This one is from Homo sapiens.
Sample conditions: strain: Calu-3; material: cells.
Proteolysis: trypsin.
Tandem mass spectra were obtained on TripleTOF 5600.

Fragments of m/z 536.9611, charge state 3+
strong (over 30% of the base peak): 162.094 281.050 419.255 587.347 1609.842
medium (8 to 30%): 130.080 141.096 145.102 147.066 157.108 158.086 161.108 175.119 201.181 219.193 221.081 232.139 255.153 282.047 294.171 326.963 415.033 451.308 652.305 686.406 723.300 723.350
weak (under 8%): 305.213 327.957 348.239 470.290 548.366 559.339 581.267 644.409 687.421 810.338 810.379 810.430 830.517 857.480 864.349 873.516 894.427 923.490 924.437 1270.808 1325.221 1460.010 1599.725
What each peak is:
175.12	y1
232.14	y2
581.27	y5
652.31	y6
723.35	y7
810.38	y8
419.26	b1
587.35	b3
686.41	b4
157.11	y1-18
305.21	tag ion
Peptide: (+304.21)-NPAVLSAASFDGR
Certainty: high, 99%
Alternative assignments: -
Formula: C63[13C]7H113N20[15N]O22 | Calculated mass: 1607.8574 Da | Bond coverage: 9 of 12 | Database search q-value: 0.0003 | Protein: Protein transport protein Sec31A (SEC31A, O94979) | Location: 315-327 | Order taken from the database: P2-A3, S9-D11